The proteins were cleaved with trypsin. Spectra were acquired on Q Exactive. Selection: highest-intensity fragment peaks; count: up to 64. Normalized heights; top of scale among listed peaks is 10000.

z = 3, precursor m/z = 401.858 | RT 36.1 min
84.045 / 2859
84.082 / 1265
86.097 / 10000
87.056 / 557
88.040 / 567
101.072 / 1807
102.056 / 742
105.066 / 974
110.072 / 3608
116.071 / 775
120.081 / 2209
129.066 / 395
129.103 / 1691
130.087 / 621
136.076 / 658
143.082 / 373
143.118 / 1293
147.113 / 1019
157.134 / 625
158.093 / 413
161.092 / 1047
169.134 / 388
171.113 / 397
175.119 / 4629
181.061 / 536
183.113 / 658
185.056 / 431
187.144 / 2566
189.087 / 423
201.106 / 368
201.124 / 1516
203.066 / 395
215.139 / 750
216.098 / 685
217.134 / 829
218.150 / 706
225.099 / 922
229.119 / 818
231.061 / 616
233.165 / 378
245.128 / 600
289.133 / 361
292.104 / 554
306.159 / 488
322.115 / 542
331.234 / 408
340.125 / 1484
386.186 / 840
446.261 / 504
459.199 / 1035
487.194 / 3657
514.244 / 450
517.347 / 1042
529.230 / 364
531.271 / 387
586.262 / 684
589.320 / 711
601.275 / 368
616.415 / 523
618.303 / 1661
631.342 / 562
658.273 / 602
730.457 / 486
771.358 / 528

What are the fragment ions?
175.119  y1 +R
529.230  y4 +C(+57.02)HG
658.273  y5 +E
771.358  y6 +I
386.186  y6^2
189.087  b2 +TS
158.093  y1-NH3
161.092  a2
84.045  imm(E-H2O)
86.097  imm(L/I)
102.056  imm(E)
110.072  imm(H)
120.081  imm(F)

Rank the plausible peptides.
TSPFIEC(+57.02)HGR, 0.98